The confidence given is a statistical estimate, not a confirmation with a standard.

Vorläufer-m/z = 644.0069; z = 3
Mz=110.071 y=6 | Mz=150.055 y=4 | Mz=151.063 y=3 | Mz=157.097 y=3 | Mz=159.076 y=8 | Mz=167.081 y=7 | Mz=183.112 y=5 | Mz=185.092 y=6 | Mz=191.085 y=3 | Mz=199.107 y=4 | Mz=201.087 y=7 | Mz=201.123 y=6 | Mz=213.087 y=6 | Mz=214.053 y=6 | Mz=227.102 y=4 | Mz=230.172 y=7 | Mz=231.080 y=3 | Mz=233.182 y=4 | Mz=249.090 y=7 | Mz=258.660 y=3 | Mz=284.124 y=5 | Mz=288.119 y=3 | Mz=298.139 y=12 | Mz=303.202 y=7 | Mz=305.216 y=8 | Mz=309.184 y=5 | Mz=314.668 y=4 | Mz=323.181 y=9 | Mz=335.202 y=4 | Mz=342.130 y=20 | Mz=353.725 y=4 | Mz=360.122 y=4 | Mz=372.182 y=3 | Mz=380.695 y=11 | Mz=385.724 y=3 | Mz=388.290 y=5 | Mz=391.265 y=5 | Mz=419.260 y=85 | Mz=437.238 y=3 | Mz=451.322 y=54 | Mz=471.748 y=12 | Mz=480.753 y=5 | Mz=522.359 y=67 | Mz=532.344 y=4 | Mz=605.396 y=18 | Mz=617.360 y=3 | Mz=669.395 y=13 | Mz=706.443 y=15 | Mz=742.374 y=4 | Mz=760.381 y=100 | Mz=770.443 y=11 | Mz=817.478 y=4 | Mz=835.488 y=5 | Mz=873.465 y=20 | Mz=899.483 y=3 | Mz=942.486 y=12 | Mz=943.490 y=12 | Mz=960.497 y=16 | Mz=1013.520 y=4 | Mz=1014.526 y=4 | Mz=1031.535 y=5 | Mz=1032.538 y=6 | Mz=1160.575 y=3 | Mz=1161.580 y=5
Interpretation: [+304.2071]-NPEDLSAETM[+15.9949]AK[+304.2071] - 0.99
Modifications: a TMTpro tag on the N-terminus, oxidation on M10 and a TMTpro tag on K12; Molecular formula: C69[13C]14H138N16[15N]4O29S; Calculated monoisotopic mass: 1929.0010 Da; Intensity explained: 79%; Bond coverage: 9 of 11; Neutral mass: 1928.999 Da; Residues the ladder does not order: P2-D4
Fragment annotation:
Mz=110.071 y=6 ann=? | Mz=150.055 y=4 ann=? | Mz=151.063 y=3 ann=? | Mz=157.097 y=3 ann=? | Mz=159.076 y=8 ann=internal-SA | Mz=167.081 y=7 ann=? | Mz=183.112 y=5 ann=internal-LS-H2O | Mz=185.092 y=6 ann=? | Mz=191.085 y=3 ann=? | Mz=199.107 y=4 ann=internal-PE-CO | Mz=201.087 y=7 ann=internal-AE | Mz=201.123 y=6 ann=internal-LS | Mz=213.087 y=6 ann=? | Mz=214.053 y=6 ann=? | Mz=227.102 y=4 ann=internal-PE | Mz=230.172 y=7 ann=? | Mz=231.080 y=3 ann=internal-TM[+15.9949]-H2O | Mz=233.182 y=4 ann=? | Mz=249.090 y=7 ann=internal-TM[+15.9949] | Mz=258.660 y=3 ann=? | Mz=284.124 y=5 ann=? | Mz=288.119 y=3 ann=internal-SAE | Mz=298.139 y=12 ann=? | Mz=303.202 y=7 ann=y3-CH4SO^2+ | Mz=305.216 y=8 ann=cleaved tag | Mz=309.184 y=5 ann=? | Mz=314.668 y=4 ann=? | Mz=323.181 y=9 ann=? | Mz=335.202 y=4 ann=y3^2+ | Mz=342.130 y=20 ann=internal-PED | Mz=353.725 y=4 ann=y4-CH4SO^2+ | Mz=360.122 y=4 ann=? | Mz=372.182 y=3 ann=? | Mz=380.695 y=11 ann=? | Mz=385.724 y=3 ann=y4^2+ | Mz=388.290 y=5 ann=? | Mz=391.265 y=5 ann=a1 | Mz=419.260 y=85 ann=b1 | Mz=437.238 y=3 ann=? | Mz=451.322 y=54 ann=y1 | Mz=471.748 y=12 ann=? | Mz=480.753 y=5 ann=? | Mz=522.359 y=67 ann=y2 | Mz=532.344 y=4 ann=? | Mz=605.396 y=18 ann=y3-CH4SO | Mz=617.360 y=3 ann=a3 | Mz=669.395 y=13 ann=y3 | Mz=706.443 y=15 ann=y4-CH4SO | Mz=742.374 y=4 ann=b4-H2O | Mz=760.381 y=100 ann=b4 | Mz=770.443 y=11 ann=y4 | Mz=817.478 y=4 ann=? | Mz=835.488 y=5 ann=y5-CH4SO | Mz=873.465 y=20 ann=b5 | Mz=899.483 y=3 ann=y5 | Mz=942.486 y=12 ann=b6-H2O | Mz=943.490 y=12 ann=b6-H2O isotope | Mz=960.497 y=16 ann=b6 | Mz=1013.520 y=4 ann=b7-H2O | Mz=1014.526 y=4 ann=b7-H2O isotope | Mz=1031.535 y=5 ann=b7 | Mz=1032.538 y=6 ann=b7 isotope | Mz=1160.575 y=3 ann=b8 | Mz=1161.580 y=5 ann=?

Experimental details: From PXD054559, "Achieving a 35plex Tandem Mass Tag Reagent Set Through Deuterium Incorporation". Organism: Homo sapiens. Recorded for this sample: material: cells. The digestion used trypsin. Method used for fragmentation: HCD.